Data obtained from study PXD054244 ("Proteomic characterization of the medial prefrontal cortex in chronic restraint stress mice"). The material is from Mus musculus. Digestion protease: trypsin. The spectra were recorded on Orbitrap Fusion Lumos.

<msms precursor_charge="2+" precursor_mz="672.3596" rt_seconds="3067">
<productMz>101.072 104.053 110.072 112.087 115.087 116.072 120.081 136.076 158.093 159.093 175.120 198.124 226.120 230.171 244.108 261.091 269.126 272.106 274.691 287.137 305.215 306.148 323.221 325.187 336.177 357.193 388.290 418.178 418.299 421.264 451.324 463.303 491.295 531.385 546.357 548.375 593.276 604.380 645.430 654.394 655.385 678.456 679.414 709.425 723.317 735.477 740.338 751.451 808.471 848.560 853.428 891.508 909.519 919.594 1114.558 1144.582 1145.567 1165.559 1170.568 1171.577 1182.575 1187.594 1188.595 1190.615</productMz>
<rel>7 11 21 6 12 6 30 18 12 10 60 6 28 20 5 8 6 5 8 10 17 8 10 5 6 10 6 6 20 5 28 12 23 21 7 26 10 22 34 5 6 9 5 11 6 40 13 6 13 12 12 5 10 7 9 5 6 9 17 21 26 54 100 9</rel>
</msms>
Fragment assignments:
* 175.120 = y1
* 120.081 = immonium F
* 491.295 = b1
* 604.380 = b2
* 305.215 = tag ion
* 740.338 = y6
* 808.471 = b4
* 158.093 = y1-NH3
* 463.303 = a1
* 853.428 = y7
* 104.053 = immonium M
* 909.519 = b5
* 159.093 = immonium W
* 593.276 = y5
* 287.137 = y2-NH3
* 306.148 = FGT internal
* 418.178 = y3-NH3
* 723.317 = y6-NH3
* 112.087 = immonium R-NH3
* 751.451 = b3
* 891.508 = b5-H2O
Sequence: [TMTpro]-WLFGTMER
Estimated confidence: high
Mods: a TMTpro tag on the N-terminus
Molecular formula: C56[13C]7H95N13[15N]2O15S
Mass error: +1.3 ppm
Backbone bonds with an ion: 6 of 7
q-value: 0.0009
Measured neutral mass: 1342.705 Da
Probably co-isolated: [TMTpro]-LLFGIAQPQVPPK[TMTpro], charge 3, m/z 672.76; its peaks: y1 451.324, b2 531.385, y2 548.375, y3 645.430, b3 678.456, b4 735.477, b5 848.560, b6 919.594